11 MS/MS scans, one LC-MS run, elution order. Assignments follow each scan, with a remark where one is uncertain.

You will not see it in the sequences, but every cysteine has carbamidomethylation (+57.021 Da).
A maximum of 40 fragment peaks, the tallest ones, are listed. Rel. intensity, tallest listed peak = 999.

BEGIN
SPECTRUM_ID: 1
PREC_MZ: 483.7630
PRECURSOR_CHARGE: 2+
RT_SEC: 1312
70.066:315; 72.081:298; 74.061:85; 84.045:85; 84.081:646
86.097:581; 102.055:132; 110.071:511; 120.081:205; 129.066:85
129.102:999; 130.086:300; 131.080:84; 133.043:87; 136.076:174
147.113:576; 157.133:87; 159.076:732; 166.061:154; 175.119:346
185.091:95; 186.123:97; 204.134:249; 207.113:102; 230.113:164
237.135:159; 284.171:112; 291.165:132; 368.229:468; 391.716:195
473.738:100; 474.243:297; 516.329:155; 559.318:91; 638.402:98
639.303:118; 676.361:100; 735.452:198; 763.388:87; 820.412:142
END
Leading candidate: RVLFCSGK
Conf.: confident
Calculated monoisotopic mass: 965.5117 Da
Mass error: -0.2 ppm
Matched intensity: 48%
Ions assigned: [(147.113, "y1"), (204.134, "y2"), (291.165, "y3"), (516.329, "b4"), (676.361, "b5"), (763.388, "b6"), (820.412, "b7"), (129.102, "y1-H2O"), (130.086, "y1-NH3"), (186.123, "y2-H2O"), (72.081, "imm. V"), (84.081, "imm. K-NH3"), (86.097, "imm. L/I"), (120.081, "imm. F"), (133.043, "imm. C(cam)")]

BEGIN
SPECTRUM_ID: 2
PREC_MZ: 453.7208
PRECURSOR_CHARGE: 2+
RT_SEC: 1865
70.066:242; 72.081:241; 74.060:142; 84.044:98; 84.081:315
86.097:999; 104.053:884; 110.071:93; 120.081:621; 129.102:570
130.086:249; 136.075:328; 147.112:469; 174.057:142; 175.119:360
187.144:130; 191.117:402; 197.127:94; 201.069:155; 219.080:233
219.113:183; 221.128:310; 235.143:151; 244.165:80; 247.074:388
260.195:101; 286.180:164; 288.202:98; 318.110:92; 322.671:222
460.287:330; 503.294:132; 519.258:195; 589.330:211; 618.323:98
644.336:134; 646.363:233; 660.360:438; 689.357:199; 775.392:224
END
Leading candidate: MDAETALR
Conf.: confident
Calculated monoisotopic mass: 905.4277 Da
Mass error: -0.7 ppm
Matched intensity: 42%
Ions assigned: [(175.119, "y1"), (288.202, "y2"), (460.287, "y4"), (589.330, "y5"), (660.360, "y6"), (775.392, "y7"), (247.074, "b2"), (318.110, "b3"), (219.080, "a2"), (74.060, "imm. T"), (84.044, "imm. E-H2O"), (86.097, "imm. L/I"), (104.053, "imm. M")]

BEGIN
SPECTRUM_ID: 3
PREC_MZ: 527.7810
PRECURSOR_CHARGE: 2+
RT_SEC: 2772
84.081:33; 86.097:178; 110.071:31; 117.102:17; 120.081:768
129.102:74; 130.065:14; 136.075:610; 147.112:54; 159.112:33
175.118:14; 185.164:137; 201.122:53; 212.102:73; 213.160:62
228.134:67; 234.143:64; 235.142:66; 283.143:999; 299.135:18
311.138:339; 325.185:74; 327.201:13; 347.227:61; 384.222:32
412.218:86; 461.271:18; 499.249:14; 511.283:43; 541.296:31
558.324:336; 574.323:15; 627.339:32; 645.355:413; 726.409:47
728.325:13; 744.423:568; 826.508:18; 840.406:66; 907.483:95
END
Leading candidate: FYVSPNLSK
Conf.: confident
Calculated monoisotopic mass: 1053.5495 Da
Mass error: -1.9 ppm
Matched intensity: 90%
Ions assigned: [(147.112, "y1"), (234.143, "y2"), (347.227, "y3"), (461.271, "y4"), (558.324, "y5"), (645.355, "y6"), (744.423, "y7"), (907.483, "y8"), (311.138, "b2"), (129.102, "y1-H2O"), (541.296, "y5-NH3"), (627.339, "y6-H2O"), (726.409, "y7-H2O"), (283.143, "a2"), (201.122, "internal LS"), (212.102, "internal PN"), (228.134, "internal NL"), (299.135, "internal SPN"), (325.185, "internal PNL"), (412.218, "internal SPNL"), (84.081, "imm. K-NH3"), (86.097, "imm. L/I"), (120.081, "imm. F"), (136.075, "imm. Y")]

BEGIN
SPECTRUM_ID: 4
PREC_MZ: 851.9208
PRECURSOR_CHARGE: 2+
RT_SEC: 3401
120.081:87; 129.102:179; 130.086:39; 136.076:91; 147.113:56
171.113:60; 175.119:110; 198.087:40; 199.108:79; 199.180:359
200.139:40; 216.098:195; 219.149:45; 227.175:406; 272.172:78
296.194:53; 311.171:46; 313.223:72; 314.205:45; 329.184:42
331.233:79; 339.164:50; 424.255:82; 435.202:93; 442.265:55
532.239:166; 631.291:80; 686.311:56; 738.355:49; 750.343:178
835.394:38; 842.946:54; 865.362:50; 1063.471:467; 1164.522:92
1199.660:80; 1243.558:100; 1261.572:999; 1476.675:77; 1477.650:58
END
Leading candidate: LLSQPTPTDSLDMER
Conf.: confident
Calculated monoisotopic mass: 1701.8244 Da
Mass error: +1.6 ppm
Matched intensity: 78%
Ions assigned: [(175.119, "y1"), (435.202, "y3"), (750.343, "y6"), (865.362, "y7"), (1063.471, "y9"), (532.239, "y9(2+)"), (1164.522, "y10"), (1261.572, "y11"), (631.291, "y11(2+)"), (1476.675, "y13"), (227.175, "b2"), (314.205, "b3"), (442.265, "b4"), (1243.558, "y11-H2O"), (686.311, "y12-H2O(2+)"), (296.194, "b3-H2O"), (424.255, "b4-H2O"), (199.180, "a2"), (171.113, "internal PT-CO"), (198.087, "internal SQ-H2O"), (199.108, "internal PT"), (216.098, "internal SQ"), (311.171, "internal LSQ-H2O"), (329.184, "internal LSQ")]

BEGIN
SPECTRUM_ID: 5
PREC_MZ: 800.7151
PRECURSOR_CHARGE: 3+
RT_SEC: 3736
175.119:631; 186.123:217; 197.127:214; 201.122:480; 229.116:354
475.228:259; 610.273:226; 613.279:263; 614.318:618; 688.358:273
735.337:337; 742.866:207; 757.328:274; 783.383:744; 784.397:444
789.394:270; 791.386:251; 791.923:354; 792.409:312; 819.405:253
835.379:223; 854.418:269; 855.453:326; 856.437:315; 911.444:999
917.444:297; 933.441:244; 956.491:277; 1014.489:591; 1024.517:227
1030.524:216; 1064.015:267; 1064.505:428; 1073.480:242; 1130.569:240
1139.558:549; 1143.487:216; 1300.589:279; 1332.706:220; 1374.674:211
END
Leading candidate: LCSNDVNLAIGGITHTGMQNER
Conf.: fairly confident
Calculated monoisotopic mass: 2399.1322 Da
Mass error: -3.6 ppm
Matched intensity: 27%
Ions assigned: [(175.119, "y1"), (835.379, "y7"), (1073.480, "y9"), (1300.589, "y12"), (742.866, "y14(2+)"), (856.437, "y16(2+)"), (1064.015, "y20(2+)"), (783.383, "b15(2+)"), (613.279, "y11-H2O(2+)"), (1139.558, "b11-H2O")]

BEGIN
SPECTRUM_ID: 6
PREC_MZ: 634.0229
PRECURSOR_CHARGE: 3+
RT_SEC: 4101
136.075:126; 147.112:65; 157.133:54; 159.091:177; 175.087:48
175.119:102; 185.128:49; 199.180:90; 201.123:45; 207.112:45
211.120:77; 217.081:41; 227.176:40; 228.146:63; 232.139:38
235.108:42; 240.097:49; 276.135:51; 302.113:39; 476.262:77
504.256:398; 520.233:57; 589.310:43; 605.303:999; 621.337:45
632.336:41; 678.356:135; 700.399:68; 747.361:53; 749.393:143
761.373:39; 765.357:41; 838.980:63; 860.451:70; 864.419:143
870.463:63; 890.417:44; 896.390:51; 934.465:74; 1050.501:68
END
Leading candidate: EQQELALLFKPVQTQK
Conf.: tentative
Ions assigned: [(147.112, "y1"), (700.399, "y6"), (240.097, "b2-H2O")]

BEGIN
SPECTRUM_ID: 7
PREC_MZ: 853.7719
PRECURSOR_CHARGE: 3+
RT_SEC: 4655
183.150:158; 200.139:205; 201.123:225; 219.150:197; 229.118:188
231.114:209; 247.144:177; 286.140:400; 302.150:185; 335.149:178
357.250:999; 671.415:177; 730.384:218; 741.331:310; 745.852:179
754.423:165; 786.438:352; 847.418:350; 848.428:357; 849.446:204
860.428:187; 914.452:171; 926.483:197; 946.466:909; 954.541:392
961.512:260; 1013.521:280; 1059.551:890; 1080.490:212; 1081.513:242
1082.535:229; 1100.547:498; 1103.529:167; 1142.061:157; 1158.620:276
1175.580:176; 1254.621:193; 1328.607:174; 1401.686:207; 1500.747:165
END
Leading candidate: LKGIEEEDVSPGFVLCDSNIPIK
Conf.: fairly confident
Calculated monoisotopic mass: 2558.2938 Da
Mass error: +0.0 ppm
Matched intensity: 54%
Ions assigned: [(357.250, "y3"), (671.415, "y6"), (786.438, "y7"), (946.466, "y8"), (1059.551, "y9"), (1158.620, "y10"), (730.384, "y13(2+)"), (914.452, "b8"), (1013.521, "b9"), (1100.547, "b10"), (1254.621, "b12"), (1401.686, "b13"), (1500.747, "b14"), (1082.535, "b10-H2O"), (219.150, "internal FV-CO"), (247.144, "internal FV"), (302.150, "internal PGF")]

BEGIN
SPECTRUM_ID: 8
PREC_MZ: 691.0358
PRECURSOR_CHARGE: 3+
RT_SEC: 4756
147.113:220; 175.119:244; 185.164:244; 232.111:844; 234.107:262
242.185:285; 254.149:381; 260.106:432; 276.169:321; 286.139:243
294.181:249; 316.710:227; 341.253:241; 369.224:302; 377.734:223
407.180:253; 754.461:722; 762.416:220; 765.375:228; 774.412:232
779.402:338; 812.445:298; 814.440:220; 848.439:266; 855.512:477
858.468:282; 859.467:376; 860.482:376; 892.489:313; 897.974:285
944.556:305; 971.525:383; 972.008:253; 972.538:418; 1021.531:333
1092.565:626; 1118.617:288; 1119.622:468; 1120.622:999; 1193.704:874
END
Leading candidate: GTLGDPSSYPAAVTPFLHIK
Conf.: fairly confident
Calculated monoisotopic mass: 2070.0786 Da
Mass error: +3.4 ppm
Matched intensity: 27%
Ions assigned: [(147.113, "y1"), (754.461, "y6"), (377.734, "y6(2+)"), (855.512, "y7"), (1193.704, "y11"), (814.440, "y15(2+)"), (242.185, "y2-H2O"), (369.224, "y6-NH3(2+)"), (254.149, "b3-H2O"), (286.139, "internal LGD")]

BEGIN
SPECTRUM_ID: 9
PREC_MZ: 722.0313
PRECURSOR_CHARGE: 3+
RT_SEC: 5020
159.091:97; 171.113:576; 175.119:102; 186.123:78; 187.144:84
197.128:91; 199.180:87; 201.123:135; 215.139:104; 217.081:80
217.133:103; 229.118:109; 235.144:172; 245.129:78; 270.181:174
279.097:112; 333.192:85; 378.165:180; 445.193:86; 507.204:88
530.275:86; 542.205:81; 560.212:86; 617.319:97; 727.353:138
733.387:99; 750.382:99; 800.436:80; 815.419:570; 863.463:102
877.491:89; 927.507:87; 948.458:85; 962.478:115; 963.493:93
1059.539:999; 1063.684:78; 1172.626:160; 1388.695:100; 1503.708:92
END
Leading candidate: AVVYDLDSELPFPTHFWK
Conf.: confident
Calculated monoisotopic mass: 2163.0677 Da
Mass error: +2.0 ppm
Matched intensity: 67%
Ions assigned: [(333.192, "y2"), (617.319, "y4"), (815.419, "y6"), (1059.539, "y8"), (530.275, "y8(2+)"), (1172.626, "y9"), (1388.695, "y11"), (171.113, "b2"), (270.181, "b3"), (201.123, "internal DL-CO"), (217.081, "internal SE"), (217.133, "internal PF-CO"), (229.118, "internal DL"), (245.129, "internal PF"), (279.097, "internal YD"), (378.165, "internal VYD"), (445.193, "internal LDSE"), (727.353, "internal PFPTHF"), (159.091, "imm. W")]

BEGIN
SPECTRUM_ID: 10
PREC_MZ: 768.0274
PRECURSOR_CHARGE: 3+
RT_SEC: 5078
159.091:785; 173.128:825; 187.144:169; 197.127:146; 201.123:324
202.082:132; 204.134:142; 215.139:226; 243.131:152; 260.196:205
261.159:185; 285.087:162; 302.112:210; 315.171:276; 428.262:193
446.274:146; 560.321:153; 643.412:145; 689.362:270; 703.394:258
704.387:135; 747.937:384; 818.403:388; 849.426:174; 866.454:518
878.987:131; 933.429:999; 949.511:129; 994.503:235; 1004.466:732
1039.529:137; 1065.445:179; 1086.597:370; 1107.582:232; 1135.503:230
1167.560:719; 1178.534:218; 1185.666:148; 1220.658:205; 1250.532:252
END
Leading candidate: KLWQFYWDMADEENWIK
Conf.: confident
Calculated monoisotopic mass: 2301.0565 Da
Mass error: +1.7 ppm
Matched intensity: 54%
Ions assigned: [(260.196, "y2"), (446.274, "y3"), (560.321, "y4"), (689.362, "y5"), (818.403, "y6"), (933.429, "y7"), (1004.466, "y8"), (1135.503, "y9"), (1250.532, "y10"), (428.262, "b3"), (703.394, "b5"), (866.454, "b6"), (1167.560, "b8"), (849.426, "b6-NH3"), (302.112, "internal WD"), (159.091, "imm. W")]

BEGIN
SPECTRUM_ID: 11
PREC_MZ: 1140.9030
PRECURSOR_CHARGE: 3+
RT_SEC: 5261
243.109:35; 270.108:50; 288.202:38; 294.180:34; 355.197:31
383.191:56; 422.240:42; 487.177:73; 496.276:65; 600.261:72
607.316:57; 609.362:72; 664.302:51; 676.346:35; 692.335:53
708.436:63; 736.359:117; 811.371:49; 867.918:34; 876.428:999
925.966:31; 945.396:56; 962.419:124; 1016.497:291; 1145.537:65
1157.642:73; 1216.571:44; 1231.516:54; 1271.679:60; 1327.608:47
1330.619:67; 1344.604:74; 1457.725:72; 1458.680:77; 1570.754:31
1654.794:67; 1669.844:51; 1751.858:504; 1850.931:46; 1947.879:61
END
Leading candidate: NQDEISFQPGDIIIVPPVQNAEPGWMAGEIR
Conf.: confident
Calculated monoisotopic mass: 3419.6820 Da
Mass error: +1.5 ppm
Matched intensity: 83%
Ions assigned: [(288.202, "y2"), (676.346, "y6"), (1016.497, "y9"), (1145.537, "y10"), (1216.571, "y11"), (1330.619, "y12"), (1458.680, "y13"), (1654.794, "y15"), (1751.858, "y16"), (876.428, "y16(2+)"), (1850.931, "y17"), (925.966, "y17(2+)"), (243.109, "b2"), (487.177, "b4"), (600.261, "b5"), (962.419, "b8"), (1231.516, "b11"), (1344.604, "b12"), (1570.754, "b14"), (1669.844, "b15"), (867.918, "y16-NH3(2+)"), (945.396, "b8-NH3"), (270.108, "internal PGD"), (294.180, "internal VPP"), (383.191, "internal PGDI"), (422.240, "internal PPVQ"), (496.276, "internal PGDII"), (607.316, "internal PPVQNA"), (609.362, "internal PGDIII")]

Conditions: This sample is of Nasonia vitripennis origin. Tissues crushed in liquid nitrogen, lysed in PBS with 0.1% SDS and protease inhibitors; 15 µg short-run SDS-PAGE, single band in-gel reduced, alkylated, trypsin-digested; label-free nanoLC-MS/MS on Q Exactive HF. The proteins underwent trypsin digestion. Measured on Q Exactive HF.